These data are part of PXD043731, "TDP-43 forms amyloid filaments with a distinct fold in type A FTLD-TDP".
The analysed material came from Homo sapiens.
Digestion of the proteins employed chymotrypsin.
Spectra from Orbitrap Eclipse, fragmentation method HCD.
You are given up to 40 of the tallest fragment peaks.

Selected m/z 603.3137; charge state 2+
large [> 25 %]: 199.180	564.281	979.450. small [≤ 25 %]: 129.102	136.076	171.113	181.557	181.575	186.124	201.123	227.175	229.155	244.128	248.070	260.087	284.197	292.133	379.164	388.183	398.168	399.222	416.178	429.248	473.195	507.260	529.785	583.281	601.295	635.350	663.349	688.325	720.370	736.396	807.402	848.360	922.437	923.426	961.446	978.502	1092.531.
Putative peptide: LIGDSGVGKSC[+57.0215]L (prob. 95%) or LIGDSGVGKTC[+57.0215]V (prob. 5%)
Modifications: carbamidomethylation on C11; Chemical formula: C50H88N14O18S; Theoretical neutral mass: 1204.6122 Da; Matched intensity: 73%; Cleavages seen: 10 of 11; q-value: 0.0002
Peaks accounted for, taking the likeliest candidate: y2 (292.133), y3 (379.164), y4 (507.260), y5 (564.281), y6 (663.349), y7 (720.370), y8 (807.402), y9 (922.437), y10 (979.450), y11 (1092.531), b2 (227.175), b3 (284.197), b4 (399.222), y10-H2O (961.446), a2 (199.180), IG internal (171.113), GK internal (186.124), SGV internal (244.128), SC[+57.0215] internal (248.070), GDS internal (260.087)